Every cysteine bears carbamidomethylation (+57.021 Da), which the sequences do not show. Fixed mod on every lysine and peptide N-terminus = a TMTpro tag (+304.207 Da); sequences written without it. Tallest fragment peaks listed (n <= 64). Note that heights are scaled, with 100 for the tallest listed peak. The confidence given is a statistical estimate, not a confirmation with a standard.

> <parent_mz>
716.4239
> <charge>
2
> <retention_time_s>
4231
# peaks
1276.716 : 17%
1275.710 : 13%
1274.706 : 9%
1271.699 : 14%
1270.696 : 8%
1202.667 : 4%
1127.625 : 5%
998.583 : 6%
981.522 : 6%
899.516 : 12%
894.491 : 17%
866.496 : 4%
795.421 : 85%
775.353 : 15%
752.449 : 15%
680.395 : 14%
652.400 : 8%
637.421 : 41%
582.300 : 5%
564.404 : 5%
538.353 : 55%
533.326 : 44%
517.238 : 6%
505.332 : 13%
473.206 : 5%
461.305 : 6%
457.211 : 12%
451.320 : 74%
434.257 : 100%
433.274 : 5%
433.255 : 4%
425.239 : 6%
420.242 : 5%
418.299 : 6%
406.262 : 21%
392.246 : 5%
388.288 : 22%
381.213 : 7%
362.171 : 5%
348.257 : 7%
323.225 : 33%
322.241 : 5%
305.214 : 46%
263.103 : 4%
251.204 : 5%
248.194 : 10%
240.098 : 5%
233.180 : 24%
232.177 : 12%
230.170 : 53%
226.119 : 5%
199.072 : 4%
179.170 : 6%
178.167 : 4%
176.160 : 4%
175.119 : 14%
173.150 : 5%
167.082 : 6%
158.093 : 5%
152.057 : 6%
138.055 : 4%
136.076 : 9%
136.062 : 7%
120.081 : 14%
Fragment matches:
m/z 451.320: y1+ +K
m/z 538.353: y2+ +S
m/z 637.421: y3+ +V
m/z 752.449: y4+ +N[Deamidated]
m/z 899.516: y5+ +F
m/z 998.583: y6+ +V
m/z 434.257: b1+ +E
m/z 533.326: b2+ +V
m/z 680.395: b3+ +F
m/z 795.421: b4+ +N[Deamidated]
m/z 894.491: b5+ +V
m/z 981.522: b6+ +S
m/z 406.262: a1+
m/z 505.332: a2+
m/z 652.400: a3+
m/z 866.496: a5+
m/z 263.103: FN[Deamidated] internal
m/z 362.171: VFN[Deamidated] internal
m/z 120.081: Imm-F
m/z 305.214: whole tag
Peptide candidates: {"EVFN[Deamidated]VSK": "confident, 99%"}
Intensity explained: 58%
From protein: Probable ATP-dependent RNA helicase DDX10 (Ddx10, Q80Y44)
Location: 487-493
Organism: Mus musculus

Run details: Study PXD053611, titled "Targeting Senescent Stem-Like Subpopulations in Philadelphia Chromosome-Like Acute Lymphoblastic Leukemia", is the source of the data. Species sampled: Mus musculus. Conditions of this sample: run type: fraction series; material: leukemia cells from xenograft; health: CRLF2-rearranged Ph-like B-cell acute lymphoblastic leukemia; treatment: ruxolitinib in vivo; extract: TiO2 phosphopeptide enrichment; mixed channels: ruxolitinib 0, 3, 7, 28, 56 days in two xenograft models; fraction: 19. Digestion was done with trypsin. Precursors were fragmented using HCD; instrument: Q Exactive HF.